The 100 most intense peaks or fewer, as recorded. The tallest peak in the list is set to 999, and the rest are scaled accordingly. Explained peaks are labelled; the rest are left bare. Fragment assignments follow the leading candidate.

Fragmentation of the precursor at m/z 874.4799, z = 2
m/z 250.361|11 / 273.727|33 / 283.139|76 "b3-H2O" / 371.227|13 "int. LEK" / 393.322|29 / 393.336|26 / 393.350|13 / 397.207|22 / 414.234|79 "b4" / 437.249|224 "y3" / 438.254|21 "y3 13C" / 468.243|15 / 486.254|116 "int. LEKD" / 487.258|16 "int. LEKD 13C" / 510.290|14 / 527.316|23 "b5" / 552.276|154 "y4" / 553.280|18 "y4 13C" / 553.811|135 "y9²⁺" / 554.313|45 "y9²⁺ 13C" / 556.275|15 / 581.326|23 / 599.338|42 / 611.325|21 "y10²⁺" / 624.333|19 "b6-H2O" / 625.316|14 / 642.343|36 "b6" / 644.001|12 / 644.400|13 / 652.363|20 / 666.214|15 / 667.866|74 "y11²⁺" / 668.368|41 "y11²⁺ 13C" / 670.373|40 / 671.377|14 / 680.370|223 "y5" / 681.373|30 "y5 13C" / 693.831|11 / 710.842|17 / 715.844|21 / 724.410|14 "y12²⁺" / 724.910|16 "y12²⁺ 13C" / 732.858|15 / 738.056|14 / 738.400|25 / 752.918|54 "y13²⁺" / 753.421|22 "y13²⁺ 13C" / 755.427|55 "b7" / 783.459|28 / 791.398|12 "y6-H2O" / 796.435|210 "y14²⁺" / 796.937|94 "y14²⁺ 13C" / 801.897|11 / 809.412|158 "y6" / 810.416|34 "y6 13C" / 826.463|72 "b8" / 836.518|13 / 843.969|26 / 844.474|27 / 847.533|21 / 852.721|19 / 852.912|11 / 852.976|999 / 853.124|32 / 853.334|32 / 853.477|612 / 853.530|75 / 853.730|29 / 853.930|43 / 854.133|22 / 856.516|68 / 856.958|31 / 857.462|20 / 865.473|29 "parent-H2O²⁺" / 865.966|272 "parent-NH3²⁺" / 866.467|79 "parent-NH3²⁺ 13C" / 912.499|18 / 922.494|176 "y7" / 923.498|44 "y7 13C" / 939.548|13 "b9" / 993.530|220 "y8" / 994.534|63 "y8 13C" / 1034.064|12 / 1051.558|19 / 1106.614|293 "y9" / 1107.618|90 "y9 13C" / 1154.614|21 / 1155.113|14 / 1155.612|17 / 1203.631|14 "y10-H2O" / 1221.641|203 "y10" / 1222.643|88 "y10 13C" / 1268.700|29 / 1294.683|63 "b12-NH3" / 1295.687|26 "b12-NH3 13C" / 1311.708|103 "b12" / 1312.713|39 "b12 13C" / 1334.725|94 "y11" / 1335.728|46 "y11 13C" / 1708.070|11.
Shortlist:
#1 [Carbamyl]-LSGLLDLALEKDYVR, 60%
Measured neutral mass: 1746.945 Da

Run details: Organism of origin: Mus musculus. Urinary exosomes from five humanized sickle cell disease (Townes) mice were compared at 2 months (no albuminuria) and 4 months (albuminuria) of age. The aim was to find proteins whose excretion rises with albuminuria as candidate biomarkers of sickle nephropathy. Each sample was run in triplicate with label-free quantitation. Sample details: genotype: humanized sickle cell disease (Townes); material: urinary exosomes. The digestion used trypsin. Measured on LTQ Orbitrap (CID).